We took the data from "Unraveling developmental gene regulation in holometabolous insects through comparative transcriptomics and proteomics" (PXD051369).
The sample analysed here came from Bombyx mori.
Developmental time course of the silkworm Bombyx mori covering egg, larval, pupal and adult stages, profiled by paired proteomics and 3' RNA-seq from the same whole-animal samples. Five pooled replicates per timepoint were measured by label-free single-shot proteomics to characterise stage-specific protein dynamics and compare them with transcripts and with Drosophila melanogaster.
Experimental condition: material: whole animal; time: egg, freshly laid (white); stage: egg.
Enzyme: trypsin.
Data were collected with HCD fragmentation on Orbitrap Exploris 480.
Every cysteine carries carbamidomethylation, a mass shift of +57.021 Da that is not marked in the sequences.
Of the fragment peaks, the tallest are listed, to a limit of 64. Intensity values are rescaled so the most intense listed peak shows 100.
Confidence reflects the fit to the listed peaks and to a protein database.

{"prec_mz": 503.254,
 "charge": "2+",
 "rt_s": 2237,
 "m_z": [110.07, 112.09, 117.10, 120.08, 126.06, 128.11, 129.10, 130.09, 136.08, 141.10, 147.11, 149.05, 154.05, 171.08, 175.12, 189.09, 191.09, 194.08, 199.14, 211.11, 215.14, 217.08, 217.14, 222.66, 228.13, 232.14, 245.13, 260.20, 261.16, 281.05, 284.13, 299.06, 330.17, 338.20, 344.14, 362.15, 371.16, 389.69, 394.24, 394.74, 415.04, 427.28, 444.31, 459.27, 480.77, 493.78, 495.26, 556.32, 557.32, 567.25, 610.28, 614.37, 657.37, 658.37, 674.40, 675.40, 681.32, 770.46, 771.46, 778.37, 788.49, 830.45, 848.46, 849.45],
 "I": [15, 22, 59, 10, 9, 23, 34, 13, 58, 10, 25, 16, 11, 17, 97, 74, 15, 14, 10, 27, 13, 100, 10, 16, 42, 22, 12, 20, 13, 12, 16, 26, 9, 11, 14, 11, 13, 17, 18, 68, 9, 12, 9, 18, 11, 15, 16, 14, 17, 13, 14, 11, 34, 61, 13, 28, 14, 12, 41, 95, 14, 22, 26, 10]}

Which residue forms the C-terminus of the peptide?
Residue: lysine (K).

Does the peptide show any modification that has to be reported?
No modifications to list.

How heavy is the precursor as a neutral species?
The neutral mass is 1004.493 Da, from (m/z − 1.00728) × 2.

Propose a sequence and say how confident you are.
VQPADSFNK - confident, 99%

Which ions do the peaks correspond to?
immonium F (120.08) | y1-18 (129.10) | y1-17 (130.09) | y1 (147.11) | b2-17 (211.11) | b2 (228.13) | y2 (261.16) | y7^2 (389.69) | y4 (495.26) | y5 (610.28) | y6 (681.32) | y7 (778.37)

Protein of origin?
Endoplasmin-like protein (101743498, H9U396), residues 398 to 406.

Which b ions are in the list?
b2.

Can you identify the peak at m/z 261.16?
The ion at m/z 261.16 is y2, corresponding to the last 2 residues (NK), charge 1+.

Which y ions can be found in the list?
y1, y2, y4, y5, y6 and y7.